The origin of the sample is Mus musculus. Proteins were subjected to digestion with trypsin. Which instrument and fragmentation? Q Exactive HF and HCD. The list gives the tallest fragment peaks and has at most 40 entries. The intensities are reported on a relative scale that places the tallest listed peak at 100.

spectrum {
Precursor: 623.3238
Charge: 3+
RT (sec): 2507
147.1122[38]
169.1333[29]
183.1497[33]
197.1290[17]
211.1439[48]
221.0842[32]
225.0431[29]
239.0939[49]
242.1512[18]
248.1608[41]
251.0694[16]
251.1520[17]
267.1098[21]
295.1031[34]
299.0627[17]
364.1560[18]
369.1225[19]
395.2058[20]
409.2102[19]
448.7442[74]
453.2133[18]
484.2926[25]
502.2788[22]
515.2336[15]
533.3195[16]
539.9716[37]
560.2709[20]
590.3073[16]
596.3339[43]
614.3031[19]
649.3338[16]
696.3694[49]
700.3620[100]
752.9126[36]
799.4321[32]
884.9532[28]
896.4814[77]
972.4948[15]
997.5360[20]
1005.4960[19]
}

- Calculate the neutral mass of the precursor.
  1866.950 Da = 3 × (m/z − 1.00728).

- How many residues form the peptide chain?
  It contains 16 residues.

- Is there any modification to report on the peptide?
  Yes, namely trioxidation on C2.

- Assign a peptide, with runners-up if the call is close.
  1) VC(triox)LLHEKTPVSEHVTK	0.90

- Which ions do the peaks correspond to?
  y1 at 147.1122, int PV-28 at 169.1333, int PV at 197.1290, y2 at 248.1608, b2 at 251.0694, int LH at 251.1520, int HE at 267.1098, b3 at 364.1560, int HEK at 395.2058, y8^2 at 448.7442, int VSEH at 453.2133, y4 at 484.2926, y13^3 at 502.2788, int C(triox)LLH at 515.2336, y14^3 at 539.9716, y15^3 at 590.3073, b5 at 614.3031, int PVSEHV at 649.3338, y12^2 at 696.3694, y6 at 700.3620, y13^2 at 752.9126, y7 at 799.4321, y15^2 at 884.9532, y8 at 896.4814, b8 at 972.4948, y9 at 997.5360